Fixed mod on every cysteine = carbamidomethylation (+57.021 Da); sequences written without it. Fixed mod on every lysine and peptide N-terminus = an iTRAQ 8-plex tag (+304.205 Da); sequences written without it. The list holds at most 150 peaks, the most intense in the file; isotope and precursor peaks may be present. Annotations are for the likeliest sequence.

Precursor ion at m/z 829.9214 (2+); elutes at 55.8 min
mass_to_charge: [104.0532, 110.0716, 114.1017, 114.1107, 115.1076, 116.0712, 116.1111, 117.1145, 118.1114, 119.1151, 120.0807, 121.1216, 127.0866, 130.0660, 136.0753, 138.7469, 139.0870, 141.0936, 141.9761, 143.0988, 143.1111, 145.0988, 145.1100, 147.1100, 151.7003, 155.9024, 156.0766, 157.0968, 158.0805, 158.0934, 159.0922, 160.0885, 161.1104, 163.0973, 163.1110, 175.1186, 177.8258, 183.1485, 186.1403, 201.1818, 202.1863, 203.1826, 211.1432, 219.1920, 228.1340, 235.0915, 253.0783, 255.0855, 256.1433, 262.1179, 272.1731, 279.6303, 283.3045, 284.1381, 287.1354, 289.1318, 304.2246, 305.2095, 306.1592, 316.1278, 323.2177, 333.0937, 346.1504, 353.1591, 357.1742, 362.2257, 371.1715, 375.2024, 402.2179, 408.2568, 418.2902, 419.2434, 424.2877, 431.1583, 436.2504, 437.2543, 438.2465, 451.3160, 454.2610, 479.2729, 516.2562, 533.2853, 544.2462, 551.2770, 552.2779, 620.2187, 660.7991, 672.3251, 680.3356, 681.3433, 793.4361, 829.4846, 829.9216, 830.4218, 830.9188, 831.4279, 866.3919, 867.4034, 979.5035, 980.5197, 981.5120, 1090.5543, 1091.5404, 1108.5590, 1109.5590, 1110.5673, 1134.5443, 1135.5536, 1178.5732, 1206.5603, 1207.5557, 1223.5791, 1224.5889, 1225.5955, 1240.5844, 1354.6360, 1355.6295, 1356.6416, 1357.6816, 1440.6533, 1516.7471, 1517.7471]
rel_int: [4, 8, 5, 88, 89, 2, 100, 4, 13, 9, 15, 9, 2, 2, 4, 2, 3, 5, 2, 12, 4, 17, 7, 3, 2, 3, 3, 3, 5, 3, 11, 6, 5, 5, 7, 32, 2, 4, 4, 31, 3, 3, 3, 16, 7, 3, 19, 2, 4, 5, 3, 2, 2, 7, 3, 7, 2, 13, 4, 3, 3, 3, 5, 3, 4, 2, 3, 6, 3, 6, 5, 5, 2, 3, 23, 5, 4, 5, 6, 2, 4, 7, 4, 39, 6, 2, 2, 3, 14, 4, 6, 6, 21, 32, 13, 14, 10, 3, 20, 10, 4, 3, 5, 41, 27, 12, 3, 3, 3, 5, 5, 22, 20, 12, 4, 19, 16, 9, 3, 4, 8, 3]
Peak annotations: 175.1186 y1, 306.1592 y2, 419.2434 y3, 533.2853 y4, 793.4361 y6, 1108.5590 y8, 1223.5791 y9, 436.2504 b1, 551.2770 b2, 680.3356 b3, 866.3919 b4, 979.5035 b5, 1240.5844 b7, 158.0934 y1-NH3, 289.1318 y2-NH3, 402.2179 y3-NH3, 516.2562 y4-NH3, 1090.5543 y8-H2O, 1091.5404 y8-NH3, 1206.5603 y9-NH3, 408.2568 a1, 829.9216 precursor²⁺, 228.1340 NI internal, 262.1179 FN internal, 316.1278 EW internal, 375.2024 LFN internal, 431.1583 N[+0.9840]EW internal, 104.0532 Imm-M, 159.0922 Imm-W, 305.2095 whole tag, 114.1017 tag reporter, 114.1107 tag reporter, 115.1076 tag reporter, 116.1111 tag reporter, 117.1145 tag reporter, 118.1114 tag reporter, 119.1151 tag reporter, 121.1216 tag reporter, 437.2543 b1 isotope, 552.2779 b2 isotope, 681.3433 b3 isotope, 830.4218 precursor²⁺ isotope, 830.9188 precursor²⁺ 2nd isotope, 831.4279 precursor²⁺ 3rd isotope, 1109.5590 y8 isotope, 1110.5673 y8 2nd isotope, 1207.5557 y9-NH3 isotope, 1224.5889 y9 isotope, 1225.5955 y9 2nd isotope
Interpretation: MN[+0.9840]EWLFNIMR
Estimated confidence: 0.99
Not ruled out: n/a
Calculated mass: 1657.8263 Da; Mass error: +1.2 ppm; Matched intensity: 67%; Backbone bonds with an ion: 9 of 9; Protein: SPARC-like protein (A0A7D5R6B9); Protein positions: 214-223; Stretches of unproven order: none

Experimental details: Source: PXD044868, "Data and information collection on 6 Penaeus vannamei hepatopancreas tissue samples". The sample under study is from Penaeus vannamei. Experimental condition: material: hepatopancreas; treatment: white spot syndrome virus infection; time: 12 h post infection. Enzyme used for proteolysis: trypsin. The peptides were measured on Q Exactive HF.